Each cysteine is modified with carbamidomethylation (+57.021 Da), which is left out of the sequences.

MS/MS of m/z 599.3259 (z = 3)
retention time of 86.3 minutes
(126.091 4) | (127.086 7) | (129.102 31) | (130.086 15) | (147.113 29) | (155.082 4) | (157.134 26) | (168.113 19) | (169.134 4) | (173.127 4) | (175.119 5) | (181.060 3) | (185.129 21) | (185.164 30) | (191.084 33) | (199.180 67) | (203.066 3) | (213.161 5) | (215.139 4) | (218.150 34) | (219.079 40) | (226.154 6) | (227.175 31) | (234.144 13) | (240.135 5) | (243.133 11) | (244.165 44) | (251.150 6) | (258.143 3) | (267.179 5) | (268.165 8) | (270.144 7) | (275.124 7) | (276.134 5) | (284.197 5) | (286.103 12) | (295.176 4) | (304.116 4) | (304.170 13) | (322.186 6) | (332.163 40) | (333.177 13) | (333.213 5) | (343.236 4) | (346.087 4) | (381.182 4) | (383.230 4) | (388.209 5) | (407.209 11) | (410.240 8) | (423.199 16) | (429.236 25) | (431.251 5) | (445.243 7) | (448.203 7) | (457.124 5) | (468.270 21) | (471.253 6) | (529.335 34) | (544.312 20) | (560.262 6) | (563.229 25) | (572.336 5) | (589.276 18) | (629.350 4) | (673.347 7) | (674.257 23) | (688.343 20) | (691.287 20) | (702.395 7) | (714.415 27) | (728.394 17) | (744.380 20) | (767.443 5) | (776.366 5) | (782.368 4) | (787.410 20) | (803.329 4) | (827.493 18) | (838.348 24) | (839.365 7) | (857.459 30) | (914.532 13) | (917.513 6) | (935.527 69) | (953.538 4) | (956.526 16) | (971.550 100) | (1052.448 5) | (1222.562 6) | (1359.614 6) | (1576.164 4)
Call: M[Oxidation]ALLESSLPATHPVVSK, 99%
Calculated mass: 1794.9550 Da; Error: +0.5 ppm; Intensity explained: 29%; Cleavages seen: 9 of 16; Observed mass: 1794.956 Da
Ions assigned:
  129.102 y(1)-H2O
  130.086 y(1)-NH3
  147.113 y(1)
  155.082 b(2)-CH4SO
  191.084 a(2)
  219.079 b(2)
  234.144 y(2)
  268.165 b(3)-CH4SO
  270.144 int. PAT
  286.103 int. ESS-H2O
  304.116 int. ESS
  304.170 a(3)
  332.163 b(3)
  333.213 y(3)
  383.230 int. LPAT
  445.243 b(4)
  468.270 y(9)++
  529.335 y(5)
  767.443 y(7)
  917.513 y(9)-H2O
  935.527 y(9)

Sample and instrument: The protease here was trypsin. Spectra were acquired on Q Exactive Plus.